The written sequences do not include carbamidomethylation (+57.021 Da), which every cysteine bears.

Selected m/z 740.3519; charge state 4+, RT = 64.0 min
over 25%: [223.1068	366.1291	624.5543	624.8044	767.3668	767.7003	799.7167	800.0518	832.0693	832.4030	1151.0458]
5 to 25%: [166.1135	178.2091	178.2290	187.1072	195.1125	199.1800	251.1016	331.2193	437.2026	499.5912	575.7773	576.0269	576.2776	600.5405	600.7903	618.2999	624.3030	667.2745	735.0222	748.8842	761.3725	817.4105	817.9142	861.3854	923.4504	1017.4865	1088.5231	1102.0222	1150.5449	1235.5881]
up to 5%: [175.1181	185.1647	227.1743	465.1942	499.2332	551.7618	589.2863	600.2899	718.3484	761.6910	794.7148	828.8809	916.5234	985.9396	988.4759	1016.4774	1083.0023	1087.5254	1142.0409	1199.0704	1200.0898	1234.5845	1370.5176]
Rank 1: SYDVPPPPMEPDHPFYSNISK(+114.04)DRR (90%)
Calculated mass: 2957.3766 Da | Mass error: +0.6 ppm | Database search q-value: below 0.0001 | Neutral mass: 2957.378 Da | Residues whose order the peaks leave open: S1-Y2, P8-E10, P11-D12, P14-D22
Peak annotations:
* 175.12 = y1
* 331.22 = y2
* 166.11 = y2^2+
* 748.88 = y11^2+
* 499.59 = y11^3+
* 817.41 = y12^2+
* 923.45 = y14^2+
* 1102.02 = y17^2+
* 735.02 = y17^3+
* 1150.54 = y18^2+
* 767.37 = y18^3+
* 1199.07 = y19^2+
* 799.72 = y19^3+
* 832.07 = y20^3+
* 251.10 = b2
* 366.13 = b3
* 465.19 = b4
* 1142.04 = y18-17^2+
* 223.11 = a2
* 437.20 = a4
* 195.11 = PP internal
* 667.27 = PPMEPD internal
* 767.70 = y18^3+ M+1
* 800.05 = y19^3+ M+1
* 817.91 = y12^2+ M+1
* 832.40 = y20^3+ M+1
* 1151.05 = y18^2+ M+1

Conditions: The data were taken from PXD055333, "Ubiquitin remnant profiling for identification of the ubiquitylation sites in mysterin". Material from Homo sapiens was analysed. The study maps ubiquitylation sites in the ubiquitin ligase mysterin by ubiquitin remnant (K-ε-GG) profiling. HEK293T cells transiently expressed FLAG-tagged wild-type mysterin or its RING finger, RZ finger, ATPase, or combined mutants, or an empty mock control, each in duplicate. Cleaved with trypsin. Spectra from Orbitrap Fusion Lumos, fragmentation method HCD.